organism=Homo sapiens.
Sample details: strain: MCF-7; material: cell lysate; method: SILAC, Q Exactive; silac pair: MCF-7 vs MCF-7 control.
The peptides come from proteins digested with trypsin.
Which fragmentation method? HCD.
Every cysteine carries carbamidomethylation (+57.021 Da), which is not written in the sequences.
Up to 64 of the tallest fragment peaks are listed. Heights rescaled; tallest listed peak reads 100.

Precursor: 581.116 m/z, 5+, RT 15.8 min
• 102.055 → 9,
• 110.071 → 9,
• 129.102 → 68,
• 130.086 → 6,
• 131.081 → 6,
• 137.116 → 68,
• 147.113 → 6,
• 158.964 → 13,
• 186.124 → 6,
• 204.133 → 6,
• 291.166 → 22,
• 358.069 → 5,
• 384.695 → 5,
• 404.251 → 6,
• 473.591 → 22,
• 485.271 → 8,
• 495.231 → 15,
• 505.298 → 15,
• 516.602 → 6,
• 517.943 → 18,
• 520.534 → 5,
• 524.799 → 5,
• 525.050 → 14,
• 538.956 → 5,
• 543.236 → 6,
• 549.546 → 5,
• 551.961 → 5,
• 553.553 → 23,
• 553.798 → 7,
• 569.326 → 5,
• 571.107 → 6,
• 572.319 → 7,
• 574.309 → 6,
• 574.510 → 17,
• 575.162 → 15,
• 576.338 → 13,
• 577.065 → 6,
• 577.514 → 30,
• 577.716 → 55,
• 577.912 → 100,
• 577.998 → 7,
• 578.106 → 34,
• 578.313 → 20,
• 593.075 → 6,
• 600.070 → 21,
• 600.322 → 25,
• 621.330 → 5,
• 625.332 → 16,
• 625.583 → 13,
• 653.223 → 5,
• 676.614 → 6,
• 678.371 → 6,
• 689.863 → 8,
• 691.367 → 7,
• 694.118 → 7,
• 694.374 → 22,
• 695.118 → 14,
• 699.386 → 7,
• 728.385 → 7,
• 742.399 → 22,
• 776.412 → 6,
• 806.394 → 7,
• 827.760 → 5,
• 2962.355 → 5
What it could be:
- KQREEAARKKEEERKAKDDATLSGK, confident
Modifications: none
Formula: C119H209N41O43
Matched intensity: 45%
Backbone bonds with an ion: 12 of 24
Protein: 28 kDa heat- and acid-stable phosphoprotein (PDAP1, Q13442)
Taxon: Homo sapiens
Assigned peaks:
• 102.055 → 9 [immonium E],
• 110.071 → 9 [?],
• 129.102 → 68 [y1-H2O+],
• 130.086 → 6 [y1-NH3+],
• 131.081 → 6 [?],
• 137.116 → 68 [?],
• 147.113 → 6 [y1+],
• 158.964 → 13 [?],
• 186.124 → 6 [y2-H2O+],
• 204.133 → 6 [y2+],
• 291.166 → 22 [y3+],
• 358.069 → 5 [?],
• 384.695 → 5 [?],
• 404.251 → 6 [y4+],
• 473.591 → 22 [y13+++],
• 485.271 → 8 [b8++],
• 495.231 → 15 [?],
• 505.298 → 15 [y5+],
• 516.602 → 6 [y14+++],
• 517.943 → 18 [?],
• 520.534 → 5 [?],
• 524.799 → 5 [?],
• 525.050 → 14 [?],
• 538.956 → 5 [?],
• 543.236 → 6 [?],
• 549.546 → 5 [?],
• 551.961 → 5 [?],
• 553.553 → 23 [?],
• 553.798 → 7 [?],
• 569.326 → 5 [?],
• 571.107 → 6 [?],
• 572.319 → 7 [?],
• 574.309 → 6 [?],
• 574.510 → 17 [?],
• 575.162 → 15 [?],
• 576.338 → 13 [y6+],
• 577.065 → 6 [?],
• 577.514 → 30 [precursor-H2O^5],
• 577.716 → 55 [precursor-NH3^5],
• 577.912 → 100 [precursor-NH3^5 isotope],
• 577.998 → 7 [?],
• 578.106 → 34 [?],
• 578.313 → 20 [?],
• 593.075 → 6 [?],
• 600.070 → 21 [?],
• 600.322 → 25 [?],
• 621.330 → 5 [?],
• 625.332 → 16 [?],
• 625.583 → 13 [?],
• 653.223 → 5 [?],
• 676.614 → 6 [?],
• 678.371 → 6 [?],
• 689.863 → 8 [?],
• 691.367 → 7 [y7+],
• 694.118 → 7 [?],
• 694.374 → 22 [?],
• 695.118 → 14 [?],
• 699.386 → 7 [b17+++],
• 728.385 → 7 [?],
• 742.399 → 22 [b6+],
• 776.412 → 6 [?],
• 806.394 → 7 [y8+],
• 827.760 → 5 [?],
• 2962.355 → 5 [?]